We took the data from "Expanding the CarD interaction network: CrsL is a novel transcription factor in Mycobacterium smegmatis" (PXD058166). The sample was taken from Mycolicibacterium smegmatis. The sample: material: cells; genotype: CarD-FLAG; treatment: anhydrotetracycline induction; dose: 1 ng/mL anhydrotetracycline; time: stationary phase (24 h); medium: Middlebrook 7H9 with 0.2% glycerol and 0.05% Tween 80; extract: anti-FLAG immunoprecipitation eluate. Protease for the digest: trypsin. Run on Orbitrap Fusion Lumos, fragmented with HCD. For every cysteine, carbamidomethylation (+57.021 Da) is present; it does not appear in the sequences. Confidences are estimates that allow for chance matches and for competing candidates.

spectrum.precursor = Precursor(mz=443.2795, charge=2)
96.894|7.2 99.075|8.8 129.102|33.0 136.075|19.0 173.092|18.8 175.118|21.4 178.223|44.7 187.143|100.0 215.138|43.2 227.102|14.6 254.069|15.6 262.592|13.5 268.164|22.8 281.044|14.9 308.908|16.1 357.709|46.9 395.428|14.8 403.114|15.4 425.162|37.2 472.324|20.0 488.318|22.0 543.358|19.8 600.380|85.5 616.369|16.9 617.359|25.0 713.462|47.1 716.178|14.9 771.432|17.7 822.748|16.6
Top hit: ATLGALIAR
Confidence in the match: 99%
PTMs: none; Monoisotopic mass: 884.5444 Da; Explained intensity: 30%; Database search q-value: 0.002
Peak assignments:
- b2, 173.092
- y1, 175.118
- b3-H2O, 268.164
- y4, 472.324
- y5, 543.358
- y6, 600.380
- y7, 713.462